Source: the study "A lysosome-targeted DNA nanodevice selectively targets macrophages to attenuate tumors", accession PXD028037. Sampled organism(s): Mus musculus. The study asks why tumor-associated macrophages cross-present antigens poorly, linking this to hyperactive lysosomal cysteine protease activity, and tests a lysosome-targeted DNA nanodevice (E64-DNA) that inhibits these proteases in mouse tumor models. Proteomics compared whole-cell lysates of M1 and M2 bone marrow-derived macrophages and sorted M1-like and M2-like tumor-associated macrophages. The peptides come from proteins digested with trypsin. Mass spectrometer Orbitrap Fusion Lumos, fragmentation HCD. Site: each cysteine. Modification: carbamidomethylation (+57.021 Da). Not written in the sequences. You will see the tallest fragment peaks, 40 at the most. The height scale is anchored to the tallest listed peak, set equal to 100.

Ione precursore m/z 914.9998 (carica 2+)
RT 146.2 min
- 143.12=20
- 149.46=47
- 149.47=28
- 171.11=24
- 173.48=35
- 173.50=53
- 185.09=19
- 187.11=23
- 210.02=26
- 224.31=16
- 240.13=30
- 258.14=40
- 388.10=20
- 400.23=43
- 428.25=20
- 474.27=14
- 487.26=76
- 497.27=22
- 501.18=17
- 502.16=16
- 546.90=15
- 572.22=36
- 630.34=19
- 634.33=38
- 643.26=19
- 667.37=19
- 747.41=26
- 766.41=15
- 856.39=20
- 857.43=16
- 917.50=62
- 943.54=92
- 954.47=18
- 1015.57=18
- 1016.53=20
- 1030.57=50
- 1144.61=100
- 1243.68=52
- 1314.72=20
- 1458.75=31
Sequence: GLSLGSAVNSPVLFSPAGR - 99%
Modifications: none
Molecular formula: C81H133N23O25
Monoisotopic mass: 1827.9843 Da
Mass error: +0.4 ppm
Bond coverage: 12 of 18
Protein: Nuclear pore complex protein Nup133 (Nup133, Q8R0G9)
Organism: Mus musculus
Observed mass: 1827.985 Da
Stretches of unproven order: G1-L2, L4-G5, P11-V12, P16-R19
Assignments: 143.12 [a2], 171.11 [b2], 185.09 [internal SP], 240.13 [b3-H2O], 258.14 [b3], 400.23 [y4], 428.25 [b5], 487.26 [y5], 497.27 [b6-H2O], 634.33 [y6], 667.37 [b8-H2O], 747.41 [y7], 943.54 [y9], 1030.57 [y10], 1144.61 [y11], 1243.68 [y12], 1314.72 [y13]